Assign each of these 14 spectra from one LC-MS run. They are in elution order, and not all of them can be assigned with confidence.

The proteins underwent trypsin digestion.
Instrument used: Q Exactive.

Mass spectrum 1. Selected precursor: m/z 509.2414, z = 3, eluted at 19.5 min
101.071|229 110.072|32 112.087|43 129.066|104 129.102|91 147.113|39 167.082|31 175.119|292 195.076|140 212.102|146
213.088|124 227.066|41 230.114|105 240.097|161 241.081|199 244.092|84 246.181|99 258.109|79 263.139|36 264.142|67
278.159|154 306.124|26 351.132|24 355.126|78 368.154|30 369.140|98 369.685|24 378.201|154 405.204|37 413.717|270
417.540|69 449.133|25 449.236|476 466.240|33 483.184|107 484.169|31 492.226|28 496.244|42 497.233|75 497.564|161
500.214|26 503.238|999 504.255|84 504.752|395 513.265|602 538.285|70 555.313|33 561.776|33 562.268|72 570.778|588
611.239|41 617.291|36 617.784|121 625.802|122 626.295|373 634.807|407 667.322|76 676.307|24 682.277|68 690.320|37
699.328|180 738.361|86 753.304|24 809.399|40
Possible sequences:
* QEQDQAAAESHRR, confident
Error: -0.4 ppm
Bond coverage: 9 of 12
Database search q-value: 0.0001
Marked peaks: 101.071 (a1) | 110.072 (imm. H) | 112.087 (imm. R-NH3) | 175.119 (y1) | 230.114 (a2) | 240.097 (b2-H2O) | 241.081 (b2-NH3) | 244.092 (internal-QD) | 258.109 (b2) | 278.159 (y4++) | 368.154 (b3-H2O) | 369.140 (b3-NH3) | 369.685 (y6-NH3++) | 378.201 (y6++) | 405.204 (y7-NH3++) | 413.717 (y7++) | 449.236 (y8++) | 483.184 (b4-H2O) | 484.169 (b4-NH3) | 503.238 (prec-H2O+++) | 504.255 (y9-H2O++) | 504.752 (y9-NH3++) | 513.265 (y9++) | 538.285 (y4-NH3) | 555.313 (y4) | 561.776 (y10-H2O++) | 562.268 (y10-NH3++) | 570.778 (y10++) | 611.239 (b5-H2O) | 625.802 (y11-H2O++) | 626.295 (y11-NH3++) | 634.807 (y11++) | 667.322 (y5-NH3) | 676.307 (b12++) | 682.277 (b6-H2O) | 690.320 (y12-H2O++) | 699.328 (y12++) | 738.361 (y6-NH3) | 809.399 (y7-NH3)

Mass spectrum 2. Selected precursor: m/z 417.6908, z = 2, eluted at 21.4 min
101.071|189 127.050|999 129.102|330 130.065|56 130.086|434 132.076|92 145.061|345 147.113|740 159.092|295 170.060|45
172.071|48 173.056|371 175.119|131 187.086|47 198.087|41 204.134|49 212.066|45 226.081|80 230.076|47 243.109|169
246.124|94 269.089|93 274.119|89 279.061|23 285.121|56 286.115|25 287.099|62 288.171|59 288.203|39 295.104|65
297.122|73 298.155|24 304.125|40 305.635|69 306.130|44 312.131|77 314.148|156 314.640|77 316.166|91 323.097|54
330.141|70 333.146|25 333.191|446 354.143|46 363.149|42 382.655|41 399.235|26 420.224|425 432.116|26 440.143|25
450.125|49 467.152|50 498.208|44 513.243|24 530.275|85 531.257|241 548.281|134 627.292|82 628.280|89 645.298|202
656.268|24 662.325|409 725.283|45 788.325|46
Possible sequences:
* GDNQSWK, confident
Error: +0.3 ppm
Bond coverage: 5 of 6
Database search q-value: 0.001
Marked peaks: 101.071 (imm. Q) | 129.102 (y1-H2O) | 130.086 (y1-NH3) | 145.061 (a2) | 147.113 (y1) | 159.092 (imm. W) | 173.056 (b2) | 230.076 (internal-DN) | 243.109 (internal-NQ) | 246.124 (internal-SW-CO) | 269.089 (b3-H2O) | 274.119 (internal-SW) | 287.099 (b3) | 312.131 (internal-NQS-H2O) | 316.166 (y2-NH3) | 330.141 (internal-NQS) | 333.191 (y2) | 420.224 (y3) | 530.275 (y4-H2O) | 531.257 (y4-NH3) | 548.281 (y4) | 645.298 (y5-NH3) | 662.325 (y5)

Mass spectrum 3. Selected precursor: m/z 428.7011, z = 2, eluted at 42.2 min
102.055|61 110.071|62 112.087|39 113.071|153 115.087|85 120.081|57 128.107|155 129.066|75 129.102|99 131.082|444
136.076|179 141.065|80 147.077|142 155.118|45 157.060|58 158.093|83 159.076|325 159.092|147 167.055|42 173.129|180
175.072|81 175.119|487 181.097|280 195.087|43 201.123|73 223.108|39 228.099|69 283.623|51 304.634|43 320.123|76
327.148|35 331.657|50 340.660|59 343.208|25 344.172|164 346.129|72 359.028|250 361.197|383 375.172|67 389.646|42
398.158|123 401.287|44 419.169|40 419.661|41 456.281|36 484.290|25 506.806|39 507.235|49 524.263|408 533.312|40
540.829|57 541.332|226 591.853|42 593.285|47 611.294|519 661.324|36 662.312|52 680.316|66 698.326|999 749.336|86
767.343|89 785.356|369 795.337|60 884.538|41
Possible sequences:
* ASSSYWR, confident
Error: +0.2 ppm
Bond coverage: 6 of 6
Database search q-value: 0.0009
Marked peaks: 112.087 (imm. R-NH3) | 131.082 (a2) | 136.076 (imm. Y) | 141.065 (b2-H2O) | 147.077 (internal-SS-CO) | 157.060 (internal-SS-H2O) | 158.093 (y1-NH3) | 159.076 (b2) | 159.092 (imm. W) | 175.072 (internal-SS) | 175.119 (y1) | 228.099 (b3-H2O) | 340.660 (y5-H2O++) | 344.172 (y2-NH3) | 361.197 (y2) | 507.235 (y3-NH3) | 524.263 (y3) | 593.285 (y4-H2O) | 611.294 (y4) | 680.316 (y5-H2O) | 698.326 (y5) | 767.343 (y6-H2O) | 785.356 (y6)

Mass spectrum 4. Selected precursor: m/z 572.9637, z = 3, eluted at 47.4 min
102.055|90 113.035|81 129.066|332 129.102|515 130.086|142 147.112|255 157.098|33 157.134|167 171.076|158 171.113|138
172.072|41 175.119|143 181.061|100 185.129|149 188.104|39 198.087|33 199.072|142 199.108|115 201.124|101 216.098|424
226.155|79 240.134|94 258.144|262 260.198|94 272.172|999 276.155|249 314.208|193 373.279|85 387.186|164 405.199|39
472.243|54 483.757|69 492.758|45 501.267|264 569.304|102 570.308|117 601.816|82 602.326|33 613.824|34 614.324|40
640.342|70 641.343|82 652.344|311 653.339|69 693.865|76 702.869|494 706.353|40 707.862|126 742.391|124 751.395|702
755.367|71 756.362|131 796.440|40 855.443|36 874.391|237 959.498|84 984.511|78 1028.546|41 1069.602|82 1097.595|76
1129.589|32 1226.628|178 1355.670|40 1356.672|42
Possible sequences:
* TNPTTSRPGVSTIEEK, confident
Error: +0.2 ppm
Bond coverage: 9 of 15
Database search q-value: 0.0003
Marked peaks: 102.055 (imm. E) | 129.102 (y1-H2O) | 130.086 (y1-NH3) | 147.112 (y1) | 188.104 (a2) | 198.087 (b2-H2O) | 199.072 (b2-NH3) | 216.098 (b2) | 258.144 (y2-H2O) | 276.155 (y2) | 387.186 (y3-H2O) | 405.199 (y3) | 501.267 (y14+++) | 601.816 (y11++) | 640.342 (internal-PTTSRP) | 652.344 (y12++) | 693.865 (y13-H2O++) | 702.869 (y13++) | 706.353 (y6) | 742.391 (y14-H2O++) | 751.395 (y14++) | 959.498 (y9) | 1097.595 (y10-H2O)

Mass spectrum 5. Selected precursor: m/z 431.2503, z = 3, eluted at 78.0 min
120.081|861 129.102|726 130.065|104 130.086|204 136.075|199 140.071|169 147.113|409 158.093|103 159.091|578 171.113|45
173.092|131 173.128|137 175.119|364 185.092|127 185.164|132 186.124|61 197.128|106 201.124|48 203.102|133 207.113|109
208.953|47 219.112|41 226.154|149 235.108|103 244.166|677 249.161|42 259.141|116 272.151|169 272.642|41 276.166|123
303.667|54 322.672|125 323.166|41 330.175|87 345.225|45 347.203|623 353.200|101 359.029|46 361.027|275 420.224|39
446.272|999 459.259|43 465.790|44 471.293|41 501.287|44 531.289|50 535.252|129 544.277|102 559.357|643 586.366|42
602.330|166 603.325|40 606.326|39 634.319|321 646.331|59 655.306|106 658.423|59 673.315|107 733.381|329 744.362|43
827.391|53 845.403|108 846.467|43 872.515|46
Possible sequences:
* FSGKDVVIVATR, fairly confident
* FSGKDVVLVATR, doubtful
I/L variants: identical fragment masses.
Error: -0.4 ppm
Bond coverage: 9 of 11
Marked peaks under the best match: 120.081 (imm. F) | 158.093 (y1-NH3) | 171.113 (internal-VA) | 173.092 (internal-AT) | 175.119 (y1) | 186.124 (internal-GK) | 207.113 (a2) | 235.108 (b2) | 259.141 (y2-NH3) | 276.166 (y2) | 330.175 (y3-NH3) | 347.203 (y3) | 420.224 (b4) | 446.272 (y4) | 535.252 (b5) | 559.357 (y5) | 606.326 (a6) | 634.319 (b6) | 658.423 (y6) | 733.381 (b7) | 846.467 (b8) | 872.515 (y8)

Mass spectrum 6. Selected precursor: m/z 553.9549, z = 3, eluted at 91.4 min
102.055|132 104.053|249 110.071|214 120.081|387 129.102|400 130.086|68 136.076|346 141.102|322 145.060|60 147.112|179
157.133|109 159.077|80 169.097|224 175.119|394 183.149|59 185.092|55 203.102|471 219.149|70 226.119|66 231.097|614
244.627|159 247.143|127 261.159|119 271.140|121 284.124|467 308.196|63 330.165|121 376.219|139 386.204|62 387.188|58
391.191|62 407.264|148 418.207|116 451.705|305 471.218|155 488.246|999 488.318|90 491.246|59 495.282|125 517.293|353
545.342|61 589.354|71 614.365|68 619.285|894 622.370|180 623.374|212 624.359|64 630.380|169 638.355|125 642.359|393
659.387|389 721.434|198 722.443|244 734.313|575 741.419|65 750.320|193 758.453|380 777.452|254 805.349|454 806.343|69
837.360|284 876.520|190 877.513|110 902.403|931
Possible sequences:
* KIFVGNVPADMPSER, confident
Error: -1.3 ppm
Bond coverage: 10 of 14
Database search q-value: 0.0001
Marked peaks: 102.055 (imm. E) | 104.053 (imm. M) | 120.081 (imm. F) | 141.102 (internal-PA-CO) | 169.097 (internal-PA) | 175.119 (y1) | 185.092 (internal-PS) | 219.149 (internal-FV-CO) | 244.627 (y4++) | 247.143 (internal-FV) | 261.159 (internal-IF) | 271.140 (internal-VGN) | 284.124 (internal-PAD) | 391.191 (y3) | 418.207 (internal-FVGN) | 451.705 (y8++) | 471.218 (y4-NH3) | 488.246 (y4) | 488.318 (b4) | 545.342 (b5) | 619.285 (y5) | 642.359 (b6-NH3) | 659.387 (b6) | 734.313 (y6) | 758.453 (b7) | 805.349 (y7) | 902.403 (y8)
Further peaks fit a co-eluting peptide: KWPPLVVSGSDDGTAK [z=3] - 147.112 (y1) | 376.219 (y4) | 491.246 (y5) | 622.370 (b5) | 721.434 (b6) | 837.360 (y9)

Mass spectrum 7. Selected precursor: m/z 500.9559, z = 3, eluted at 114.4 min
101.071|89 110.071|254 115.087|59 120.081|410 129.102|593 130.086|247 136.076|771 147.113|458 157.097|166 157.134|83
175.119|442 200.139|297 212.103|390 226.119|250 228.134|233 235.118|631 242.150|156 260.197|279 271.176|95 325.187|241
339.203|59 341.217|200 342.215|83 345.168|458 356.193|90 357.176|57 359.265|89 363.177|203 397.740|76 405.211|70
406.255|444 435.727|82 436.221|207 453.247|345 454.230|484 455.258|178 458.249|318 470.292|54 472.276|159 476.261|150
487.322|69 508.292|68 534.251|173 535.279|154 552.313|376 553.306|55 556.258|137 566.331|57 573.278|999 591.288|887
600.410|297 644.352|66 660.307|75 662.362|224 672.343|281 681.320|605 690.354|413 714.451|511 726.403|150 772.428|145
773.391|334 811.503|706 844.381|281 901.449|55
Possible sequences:
* HPQIDVPNLQVIK, confident
Error: -0.1 ppm
Bond coverage: 11 of 12
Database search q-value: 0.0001
Marked peaks: 101.071 (imm. Q) | 110.071 (imm. H) | 129.102 (y1-H2O) | 130.086 (y1-NH3) | 147.113 (y1) | 200.139 (internal-NL-CO) | 212.103 (internal-PN) | 226.119 (internal-PQ) | 228.134 (internal-NL) | 235.118 (b2) | 242.150 (internal-QI) | 260.197 (y2) | 325.187 (internal-PNL) | 339.203 (internal-PQI) | 341.217 (internal-LQV) | 345.168 (b3-H2O) | 356.193 (internal-NLQ) | 357.176 (internal-QID) | 359.265 (y3) | 363.177 (b3) | 397.740 (y7-NH3++) | 406.255 (y7++) | 453.247 (internal-PNLQ) | 454.230 (internal-PQID) | 455.258 (internal-NLQV) | 458.249 (b4-H2O) | 470.292 (y4-NH3) | 476.261 (b4) | 487.322 (y4) | 552.313 (internal-PNLQV) | 573.278 (b5-H2O) | 591.288 (b5) | 600.410 (y5) | 662.362 (a6) | 672.343 (b6-H2O) | 690.354 (b6) | 714.451 (y6) | 811.503 (y7) | 901.449 (b8)

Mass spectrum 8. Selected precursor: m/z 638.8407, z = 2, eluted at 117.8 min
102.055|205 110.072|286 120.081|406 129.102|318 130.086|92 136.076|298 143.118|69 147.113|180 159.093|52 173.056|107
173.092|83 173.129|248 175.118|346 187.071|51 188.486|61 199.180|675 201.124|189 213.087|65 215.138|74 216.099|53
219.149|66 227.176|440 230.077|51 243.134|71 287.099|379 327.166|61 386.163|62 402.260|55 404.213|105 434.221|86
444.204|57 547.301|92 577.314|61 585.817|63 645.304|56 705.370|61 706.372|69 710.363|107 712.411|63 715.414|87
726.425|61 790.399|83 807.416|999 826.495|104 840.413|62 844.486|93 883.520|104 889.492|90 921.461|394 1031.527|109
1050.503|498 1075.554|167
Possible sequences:
* LLENPYLQMR, confident
Error: +1.8 ppm
Bond coverage: 7 of 9
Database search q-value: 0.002
Marked peaks: 102.055 (imm. E) | 136.076 (imm. Y) | 175.118 (y1) | 199.180 (a2) | 215.138 (internal-LE-CO) | 227.176 (b2) | 243.134 (internal-LE) | 404.213 (y6++) | 434.221 (y3) | 547.301 (y4) | 710.363 (y5) | 790.399 (y6-NH3) | 807.416 (y6) | 921.461 (y7) | 1050.503 (y8)

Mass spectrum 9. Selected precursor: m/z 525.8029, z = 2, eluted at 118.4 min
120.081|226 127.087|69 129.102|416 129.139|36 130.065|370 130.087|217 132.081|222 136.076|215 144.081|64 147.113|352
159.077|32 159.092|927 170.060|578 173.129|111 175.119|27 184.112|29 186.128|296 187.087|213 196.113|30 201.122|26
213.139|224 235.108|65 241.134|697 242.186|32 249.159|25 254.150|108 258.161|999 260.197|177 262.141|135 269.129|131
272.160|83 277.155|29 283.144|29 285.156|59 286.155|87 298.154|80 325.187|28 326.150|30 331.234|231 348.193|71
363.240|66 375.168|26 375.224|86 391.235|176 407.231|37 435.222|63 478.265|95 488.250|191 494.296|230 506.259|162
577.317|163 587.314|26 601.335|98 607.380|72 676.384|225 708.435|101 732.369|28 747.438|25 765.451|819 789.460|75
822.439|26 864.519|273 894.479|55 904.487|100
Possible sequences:
* WVGTLYALK, confident
Error: +0.3 ppm
Bond coverage: 8 of 8
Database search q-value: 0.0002
Marked peaks: 129.102 (y1-H2O) | 130.087 (y1-NH3) | 136.076 (imm. Y) | 147.113 (y1) | 159.077 (internal-GT) | 159.092 (imm. W) | 235.108 (internal-YA) | 242.186 (y2-H2O) | 249.159 (internal-LY-CO) | 254.150 (internal-GTL-H2O) | 258.161 (a2) | 260.197 (y2) | 272.160 (internal-GTL) | 277.155 (internal-LY) | 286.155 (b2) | 331.234 (y3) | 348.193 (internal-LYA) | 435.222 (internal-GTLY) | 494.296 (y4) | 607.380 (y5) | 708.435 (y6) | 747.438 (y7-H2O) | 765.451 (y7) | 864.519 (y8) | 904.487 (b8)

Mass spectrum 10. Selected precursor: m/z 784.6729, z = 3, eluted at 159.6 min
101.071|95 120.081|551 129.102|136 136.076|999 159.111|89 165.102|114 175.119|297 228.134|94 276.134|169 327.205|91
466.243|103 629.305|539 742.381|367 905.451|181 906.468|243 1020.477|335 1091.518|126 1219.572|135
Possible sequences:
* FQFEC[+57.0215]GNYSGAADYLYQYR, confident
Error: +0.7 ppm
Bond coverage: 9 of 18
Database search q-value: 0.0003
Marked peaks: 101.071 (imm. Q) | 120.081 (imm. F) | 136.076 (imm. Y) | 175.119 (y1) | 276.134 (b2) | 466.243 (y3) | 629.305 (y4) | 742.381 (y5) | 905.451 (y6) | 1020.477 (y7) | 1091.518 (y8) | 1219.572 (y10)

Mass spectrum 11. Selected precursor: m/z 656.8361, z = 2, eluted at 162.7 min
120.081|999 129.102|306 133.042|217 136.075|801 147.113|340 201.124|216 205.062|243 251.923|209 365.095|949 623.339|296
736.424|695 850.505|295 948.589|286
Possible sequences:
* M[+15.9949]GC[+57.0215]VILSFLEK, confident
Error: +0.7 ppm
Bond coverage: 5 of 10
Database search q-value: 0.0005
Marked peaks: 120.081 (imm. F) | 129.102 (y1-H2O) | 133.042 (imm. C(cam)) | 147.113 (y1) | 201.124 (internal-LS) | 205.062 (b2) | 365.095 (b3) | 623.339 (y5) | 736.424 (y6) | 948.589 (y8)

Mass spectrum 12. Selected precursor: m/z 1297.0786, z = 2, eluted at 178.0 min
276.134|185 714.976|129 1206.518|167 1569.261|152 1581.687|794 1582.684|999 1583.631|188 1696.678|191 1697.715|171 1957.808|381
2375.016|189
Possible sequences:
* GFAFVEFVDPYDASEAQYHMNR, tentative
Marked peaks: 276.134 (b3) | 1206.518 (y10) | 1581.687 (y13) | 1582.684 (y13 iso1) | 1696.678 (y14)

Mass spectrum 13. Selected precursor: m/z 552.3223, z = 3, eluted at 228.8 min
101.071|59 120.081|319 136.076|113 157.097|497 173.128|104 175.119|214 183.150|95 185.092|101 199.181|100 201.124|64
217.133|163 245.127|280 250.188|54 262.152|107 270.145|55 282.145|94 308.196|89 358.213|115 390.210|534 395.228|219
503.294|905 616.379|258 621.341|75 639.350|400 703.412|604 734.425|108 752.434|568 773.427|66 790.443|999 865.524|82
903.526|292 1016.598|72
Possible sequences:
* SPPLPFLLSSLLQSR, confident
Error: -0.2 ppm
Bond coverage: 12 of 14
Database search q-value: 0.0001
Marked peaks: 101.071 (imm. Q) | 120.081 (imm. F) | 157.097 (a2) | 173.128 (internal-LS-CO) | 175.119 (y1) | 185.092 (b2) | 201.124 (internal-LS) | 245.127 (y2-NH3) | 262.152 (y2) | 282.145 (b3) | 308.196 (internal-PPL) | 358.213 (internal-LPF) | 390.210 (y3) | 395.228 (b4) | 503.294 (y4) | 616.379 (y5) | 621.341 (b6-H2O) | 639.350 (b6) | 703.412 (y6) | 734.425 (b7-H2O) | 752.434 (b7) | 790.443 (y7) | 865.524 (b8) | 903.526 (y8)

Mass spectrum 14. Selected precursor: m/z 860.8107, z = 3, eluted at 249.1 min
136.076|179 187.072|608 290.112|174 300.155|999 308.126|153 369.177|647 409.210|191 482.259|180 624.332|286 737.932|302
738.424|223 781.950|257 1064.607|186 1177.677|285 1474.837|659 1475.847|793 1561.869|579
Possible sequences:
* DALLSLGYSVSPTVLDLLVSKFDK, fairly confident
Error: +0.2 ppm
Bond coverage: 8 of 23
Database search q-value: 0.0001
Marked peaks: 136.076 (imm. Y) | 187.072 (b2) | 290.112 (internal-GYS-H2O) | 300.155 (b3) | 308.126 (internal-GYS) | 409.210 (y3) | 482.259 (b5-H2O) | 624.332 (y5) | 737.932 (y13++) | 1064.607 (y9) | 1177.677 (y10) | 1474.837 (y13) | 1475.847 (y13 iso1) | 1561.869 (y14)